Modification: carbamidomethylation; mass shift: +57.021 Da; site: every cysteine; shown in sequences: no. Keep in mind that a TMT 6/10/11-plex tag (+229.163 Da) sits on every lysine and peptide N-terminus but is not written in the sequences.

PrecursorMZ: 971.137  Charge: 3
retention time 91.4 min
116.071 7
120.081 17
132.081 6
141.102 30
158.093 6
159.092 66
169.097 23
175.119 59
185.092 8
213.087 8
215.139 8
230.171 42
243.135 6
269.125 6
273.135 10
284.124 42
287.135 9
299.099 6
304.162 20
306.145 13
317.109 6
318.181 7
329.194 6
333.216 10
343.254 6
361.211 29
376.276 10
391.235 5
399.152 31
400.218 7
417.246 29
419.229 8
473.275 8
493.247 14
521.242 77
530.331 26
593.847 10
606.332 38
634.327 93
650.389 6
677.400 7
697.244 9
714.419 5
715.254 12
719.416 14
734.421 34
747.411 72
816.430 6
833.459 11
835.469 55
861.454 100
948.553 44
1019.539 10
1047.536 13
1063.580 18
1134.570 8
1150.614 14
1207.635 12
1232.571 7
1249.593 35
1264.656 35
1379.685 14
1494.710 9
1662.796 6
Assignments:
| m/z | ion |
|---|---|
| 175.119 | y1+ |
| 304.162 | y2+ |
| 417.246 | y3+ |
| 530.331 | y4+ |
| 677.400 | y5+ |
| 734.421 | y6+ |
| 835.469 | y7+ |
| 948.553 | y8+ |
| 1063.580 | y9+ |
| 1150.614 | y10+ |
| 1207.635 | y11+ |
| 1264.656 | y12+ |
| 1379.685 | y13+ |
| 1494.710 | y14+ |
| 1662.796 | y16+ |
| 361.211 | b1+ |
| 521.242 | b2+ |
| 634.327 | b3+ |
| 747.411 | b4+ |
| 861.454 | b5+ |
| 1047.536 | b6+ |
| 1134.570 | b7+ |
| 1249.593 | b8+ |
| 158.093 | y1-NH3+ |
| 287.135 | y2-NH3+ |
| 400.218 | y3-NH3+ |
| 1232.571 | b8-NH3+ |
| 333.216 | a1+ |
| 493.247 | a2+ |
| 606.332 | a3+ |
| 719.416 | a4+ |
| 833.459 | a5+ |
| 1019.539 | a6+ |
| 141.102 | int(PA-CO) |
| 169.097 | int(PA) |
| 185.092 | int(DP-CO) |
| 213.087 | int(DP) |
| 215.139 | int(IT) |
| 243.135 | int(IE) |
| 284.124 | int(DPA) |
| 306.145 | int(TGF) |
| 317.109 | int(DGGS) |
| 318.181 | int(GFI) |
| 399.152 | int(DPAD) |
| 419.229 | int(ITGF) |
| 120.081 | imm(F) |
| 159.092 | imm(W) |
| 230.171 | cleaved tag |
Proposed peptide: MCLLNWSDPADDGGSDITGFIIER
Probability: 99%
Mods: only the fixed ones
Chemical formula: C123[13C]4H196N31[15N]O42S2
Calculated monoisotopic mass: 2910.3731 Da
Explained intensity: 91%
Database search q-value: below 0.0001
Taxon: Mus musculus
Precursor neutral mass: 2910.389 Da
Residues the ladder does not order: P9-A10

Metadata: Sample from Mus musculus. Conditions of this sample: material: skeletal muscle. The digest was prepared with trypsin. Instrument for these spectra: Q Exactive HF.